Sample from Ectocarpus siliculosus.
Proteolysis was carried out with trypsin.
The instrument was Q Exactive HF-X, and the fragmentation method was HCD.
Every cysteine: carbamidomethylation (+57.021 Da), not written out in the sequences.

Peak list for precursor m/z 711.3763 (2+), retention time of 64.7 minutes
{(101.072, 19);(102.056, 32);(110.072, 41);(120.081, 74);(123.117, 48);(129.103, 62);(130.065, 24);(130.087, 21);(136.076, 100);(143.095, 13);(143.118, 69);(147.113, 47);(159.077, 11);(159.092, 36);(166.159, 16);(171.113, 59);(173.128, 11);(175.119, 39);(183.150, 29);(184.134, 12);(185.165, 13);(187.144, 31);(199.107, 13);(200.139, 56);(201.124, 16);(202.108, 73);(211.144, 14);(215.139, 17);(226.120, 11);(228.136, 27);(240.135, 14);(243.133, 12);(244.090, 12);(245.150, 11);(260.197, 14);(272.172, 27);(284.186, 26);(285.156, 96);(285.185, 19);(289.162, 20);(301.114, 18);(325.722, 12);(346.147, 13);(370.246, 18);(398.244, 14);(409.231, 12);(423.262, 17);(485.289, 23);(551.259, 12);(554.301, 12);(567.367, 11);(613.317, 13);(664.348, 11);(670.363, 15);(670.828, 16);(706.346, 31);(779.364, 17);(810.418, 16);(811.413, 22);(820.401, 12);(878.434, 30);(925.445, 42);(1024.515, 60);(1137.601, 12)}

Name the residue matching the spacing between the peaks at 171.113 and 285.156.
The peaks are 114.043 apart, matching asparagine (N) with residue mass 114.043.

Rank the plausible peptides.
GINIVDQQMYLK
Probability: 0.99

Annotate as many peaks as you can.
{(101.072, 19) Imm-Q;(102.056, 32) none;(110.072, 41) none;(120.081, 74) none;(123.117, 48) none;(129.103, 62) y(1)-H2O;(130.065, 24) none;(130.087, 21) y(1)-NH3;(136.076, 100) Imm-Y;(143.095, 13) none;(143.118, 69) a(2);(147.113, 47) y(1);(159.077, 11) none;(159.092, 36) none;(166.159, 16) none;(171.113, 59) b(2);(173.128, 11) none;(175.119, 39) none;(183.150, 29) none;(184.134, 12) none;(185.165, 13) none;(187.144, 31) none;(199.107, 13) none;(200.139, 56) none;(201.124, 16) none;(202.108, 73) none;(211.144, 14) none;(215.139, 17) none;(226.120, 11) none;(228.136, 27) none;(240.135, 14) none;(243.133, 12) none;(244.090, 12) none;(245.150, 11) none;(260.197, 14) y(2);(272.172, 27) none;(284.186, 26) none;(285.156, 96) b(3);(285.185, 19) none;(289.162, 20) none;(301.114, 18) none;(325.722, 12) none;(346.147, 13) none;(370.246, 18) a(4);(398.244, 14) b(4);(409.231, 12) none;(423.262, 17) y(3);(485.289, 23) none;(551.259, 12) none;(554.301, 12) y(4);(567.367, 11) none;(613.317, 13) none;(664.348, 11) none;(670.363, 15) none;(670.828, 16) none;(706.346, 31) none;(779.364, 17) none;(810.418, 16) y(6);(811.413, 22) none;(820.401, 12) none;(878.434, 30) none;(925.445, 42) y(7);(1024.515, 60) y(8);(1137.601, 12) y(9)}

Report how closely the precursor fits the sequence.
Calculated m/z: 711.3765; error: -0.3 ppm.

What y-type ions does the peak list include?
y1, y2, y3, y4, y6, y7, y8 and y9.